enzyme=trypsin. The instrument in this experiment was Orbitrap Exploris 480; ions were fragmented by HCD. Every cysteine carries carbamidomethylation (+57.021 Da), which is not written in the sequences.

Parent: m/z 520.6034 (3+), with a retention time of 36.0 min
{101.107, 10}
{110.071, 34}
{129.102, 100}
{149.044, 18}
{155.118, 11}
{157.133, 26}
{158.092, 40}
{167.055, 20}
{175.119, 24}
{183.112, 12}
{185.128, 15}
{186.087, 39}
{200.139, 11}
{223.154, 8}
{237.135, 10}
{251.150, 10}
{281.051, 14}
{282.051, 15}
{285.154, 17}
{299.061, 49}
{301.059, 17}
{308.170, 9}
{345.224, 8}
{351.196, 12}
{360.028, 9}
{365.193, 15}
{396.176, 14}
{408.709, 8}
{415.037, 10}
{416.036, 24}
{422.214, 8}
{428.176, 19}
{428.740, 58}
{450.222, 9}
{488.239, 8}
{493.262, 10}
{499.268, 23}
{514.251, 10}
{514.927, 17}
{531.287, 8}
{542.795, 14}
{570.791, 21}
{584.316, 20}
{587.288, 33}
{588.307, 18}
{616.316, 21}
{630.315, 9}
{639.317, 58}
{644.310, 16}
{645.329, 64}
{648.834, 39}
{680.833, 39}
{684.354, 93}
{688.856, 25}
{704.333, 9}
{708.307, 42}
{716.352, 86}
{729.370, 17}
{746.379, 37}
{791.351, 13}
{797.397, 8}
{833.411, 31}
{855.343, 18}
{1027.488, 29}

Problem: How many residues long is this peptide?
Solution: Peptide length = 14 residues.

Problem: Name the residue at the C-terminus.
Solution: R, arginine.

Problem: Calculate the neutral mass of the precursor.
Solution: 1558.788 Da, where the mass equals 3 times (m/z − 1.00728).

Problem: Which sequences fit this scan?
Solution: KAEM(ox)VELRPSGGNR (confidence 99%)

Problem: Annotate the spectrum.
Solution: 101.107 a1 | 158.092 y1-NH3 | 175.119 y1 | 183.112 b2-NH3 | 200.139 b2 | 428.740 y8++ | 493.262 y9++ | 499.268 p-CH4SO+++ | 514.927 p-NH3+++ | 542.795 y10++ | 570.791 b10-NH3++ | 584.316 y11-CH4SO++ | 587.288 y6 | 616.316 y11++ | 648.834 y12-CH4SO++ | 680.833 y12++ | 684.354 y13-CH4SO++ | 704.333 b6 | 716.352 y13++